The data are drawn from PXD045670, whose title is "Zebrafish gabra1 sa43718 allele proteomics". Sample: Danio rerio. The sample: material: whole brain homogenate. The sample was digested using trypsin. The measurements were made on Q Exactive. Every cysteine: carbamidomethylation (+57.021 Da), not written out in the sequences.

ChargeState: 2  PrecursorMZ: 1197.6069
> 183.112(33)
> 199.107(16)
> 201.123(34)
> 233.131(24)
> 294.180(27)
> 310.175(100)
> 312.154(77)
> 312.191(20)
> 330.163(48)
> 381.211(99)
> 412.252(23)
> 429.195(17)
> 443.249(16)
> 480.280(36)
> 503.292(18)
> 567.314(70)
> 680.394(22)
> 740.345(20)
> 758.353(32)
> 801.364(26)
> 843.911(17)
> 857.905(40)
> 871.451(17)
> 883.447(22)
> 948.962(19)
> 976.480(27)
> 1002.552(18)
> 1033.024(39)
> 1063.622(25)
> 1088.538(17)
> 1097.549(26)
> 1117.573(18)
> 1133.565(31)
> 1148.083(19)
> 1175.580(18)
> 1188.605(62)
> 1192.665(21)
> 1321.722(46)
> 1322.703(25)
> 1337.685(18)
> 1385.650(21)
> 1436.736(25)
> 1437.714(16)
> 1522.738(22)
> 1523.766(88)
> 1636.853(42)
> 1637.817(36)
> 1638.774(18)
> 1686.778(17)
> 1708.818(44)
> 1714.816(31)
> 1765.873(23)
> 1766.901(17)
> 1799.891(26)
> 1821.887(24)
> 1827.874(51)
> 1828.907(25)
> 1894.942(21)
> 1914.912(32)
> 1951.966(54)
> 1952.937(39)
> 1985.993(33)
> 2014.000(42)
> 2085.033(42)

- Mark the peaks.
  310.175: y2 +YK; 381.211: y3 +A; 480.280: y4 +V; 567.314: y5 +S; 680.394: y6 +L; 1063.622: y9 +RNL; 1192.665: y10 +E; 1321.722: y11 +E; 1436.736: y12 +D; 1523.766: y13 +S; 1636.853: y14 +L; 1765.873: y15 +E; 883.447: y15²⁺; 1894.942: y16 +E; 1951.966: y17 +G; 976.480: y17²⁺; 1033.024: y18²⁺ +L; 1097.549: y19²⁺ +E; 1148.083: y20²⁺ +T; 201.123: b2 +VT; 330.163: b3 +E; 443.249: b4 +L; 758.353: b7 +GEE; 871.451: b8 +L; 801.364: b14²⁺; 1714.816: b15 +L; 857.905: b15²⁺; 1827.874: b16 +L; 1914.912: b17 +S; 2014.000: b18 +V; 2085.033: b19 +A; 1088.538: y19-H2O²⁺; 183.112: b2-H2O; 312.154: b3-H2O; 740.345: b7-H2O; 948.962: b17-H2O²⁺; 1799.891: a16; 1985.993: a18; 1188.605: p-H2O²⁺; 429.195: int(ELGE)

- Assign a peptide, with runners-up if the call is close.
  VTELGEELSDEERNLLSVAYK
Match probability: 99%
Not ruled out: none in contention

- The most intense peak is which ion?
  m/z 310.175 corresponds to y2, i.e. the last 2 residues (YK), charge 1+.

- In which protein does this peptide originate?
  14-3-3 protein zeta/delta (ywhaz, B8JLJ3), residues 29 to 49.

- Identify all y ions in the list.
  y2, y3, y4, y5, y6, y9, y10, y11, y12, y13, y14, y15, y16, y17, y18, y19 and y20.